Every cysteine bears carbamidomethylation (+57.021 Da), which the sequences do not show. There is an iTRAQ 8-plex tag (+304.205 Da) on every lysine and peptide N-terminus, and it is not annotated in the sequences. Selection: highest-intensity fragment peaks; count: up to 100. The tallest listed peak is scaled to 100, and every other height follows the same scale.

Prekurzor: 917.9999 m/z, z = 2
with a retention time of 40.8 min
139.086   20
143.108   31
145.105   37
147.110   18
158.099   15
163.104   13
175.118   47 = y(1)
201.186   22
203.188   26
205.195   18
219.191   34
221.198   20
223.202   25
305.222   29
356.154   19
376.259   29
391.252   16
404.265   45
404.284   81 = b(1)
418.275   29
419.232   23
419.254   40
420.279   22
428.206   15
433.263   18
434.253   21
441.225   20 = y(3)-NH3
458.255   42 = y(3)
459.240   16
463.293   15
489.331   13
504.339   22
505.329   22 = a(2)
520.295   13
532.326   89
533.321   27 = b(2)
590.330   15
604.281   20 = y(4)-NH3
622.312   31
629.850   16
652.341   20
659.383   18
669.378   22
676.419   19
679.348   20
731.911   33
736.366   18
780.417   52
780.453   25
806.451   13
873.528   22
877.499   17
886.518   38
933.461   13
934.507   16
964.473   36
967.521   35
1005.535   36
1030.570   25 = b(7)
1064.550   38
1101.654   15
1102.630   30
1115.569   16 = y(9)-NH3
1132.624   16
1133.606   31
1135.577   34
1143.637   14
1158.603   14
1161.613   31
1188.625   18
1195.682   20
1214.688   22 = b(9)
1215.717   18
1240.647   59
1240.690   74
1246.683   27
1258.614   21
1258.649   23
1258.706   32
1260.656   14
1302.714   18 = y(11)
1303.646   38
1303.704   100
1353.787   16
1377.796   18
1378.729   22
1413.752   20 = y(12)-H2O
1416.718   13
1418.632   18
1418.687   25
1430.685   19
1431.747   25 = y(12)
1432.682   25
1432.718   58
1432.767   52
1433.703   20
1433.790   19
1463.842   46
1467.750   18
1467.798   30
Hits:
1. VEGLQAQALYPWR (90%)
Calculated monoisotopic mass: 1834.0044 Da | Precursor error: -10.4 ppm | Source protein: Intersectin 1 (ITSN1, A0ABI7YSG7) | Observed mass: 1833.985 Da | Order not fixed by the main ion series: G3-Q7, A8-L9, P11-W12

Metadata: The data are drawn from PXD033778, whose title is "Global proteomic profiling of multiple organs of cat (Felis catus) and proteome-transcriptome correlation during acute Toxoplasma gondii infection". The sample under study is from Felis catus. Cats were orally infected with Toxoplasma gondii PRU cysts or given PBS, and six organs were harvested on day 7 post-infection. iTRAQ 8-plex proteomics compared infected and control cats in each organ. Recorded for this sample: time: 7 days post-infection. Peptides were produced with trypsin as the protease. The measurements were made on TripleTOF 5600.